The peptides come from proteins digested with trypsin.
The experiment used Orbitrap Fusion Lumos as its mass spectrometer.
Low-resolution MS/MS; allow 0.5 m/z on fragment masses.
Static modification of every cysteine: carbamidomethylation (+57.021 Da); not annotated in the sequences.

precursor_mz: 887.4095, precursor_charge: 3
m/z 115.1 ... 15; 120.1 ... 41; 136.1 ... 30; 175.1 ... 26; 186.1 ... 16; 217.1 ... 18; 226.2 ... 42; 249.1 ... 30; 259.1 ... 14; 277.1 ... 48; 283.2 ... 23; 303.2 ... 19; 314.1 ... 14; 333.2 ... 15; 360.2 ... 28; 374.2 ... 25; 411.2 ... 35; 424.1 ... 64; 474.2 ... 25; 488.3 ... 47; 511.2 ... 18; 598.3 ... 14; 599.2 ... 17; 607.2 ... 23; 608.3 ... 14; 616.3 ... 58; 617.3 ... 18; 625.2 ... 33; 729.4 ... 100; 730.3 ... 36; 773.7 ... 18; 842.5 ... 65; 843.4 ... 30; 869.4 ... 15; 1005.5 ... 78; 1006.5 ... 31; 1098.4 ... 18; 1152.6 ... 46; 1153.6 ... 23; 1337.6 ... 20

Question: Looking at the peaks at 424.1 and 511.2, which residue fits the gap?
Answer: Taking the difference yields 87.1, in agreement with serine (S), residue mass 87.0.

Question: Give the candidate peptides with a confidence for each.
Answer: {"M(ox)EFSNPFDNPQGQFYILQNAQR": 0.99}

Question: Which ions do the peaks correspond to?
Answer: 120.1 = immonium F, 136.1 = immonium Y, 175.1 = y1, 249.1 = a2, 259.1 = b2-H2O, 277.1 = b2, 303.2 = y2, 374.2 = y3, 424.1 = b3, 488.3 = y4, 511.2 = b4, 598.3 = y5-H2O or b10++, 599.2 = y5-NH3, 607.2 = b5-H2O, 616.3 = y5, 617.3 = y5 iso1, 625.2 = b5, 729.4 = y6, 730.3 = y6 iso1, 842.5 = y7, 843.4 = y7 iso1, 869.4 = b7, 1005.5 = y8, 1006.5 = y8 iso1, 1098.4 = b9, 1152.6 = y9, 1153.6 = y9 iso1, 1337.6 = y11

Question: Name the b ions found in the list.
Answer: b2, b3, b4, b5, b7 and b9.

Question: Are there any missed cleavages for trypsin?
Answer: Zero.

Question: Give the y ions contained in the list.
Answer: y1, y2, y3, y4, y5, y6, y7, y8, y9 and y11.

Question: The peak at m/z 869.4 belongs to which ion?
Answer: m/z 869.4 = b7; the first 7 residues (MEFSNPF), charge 1+.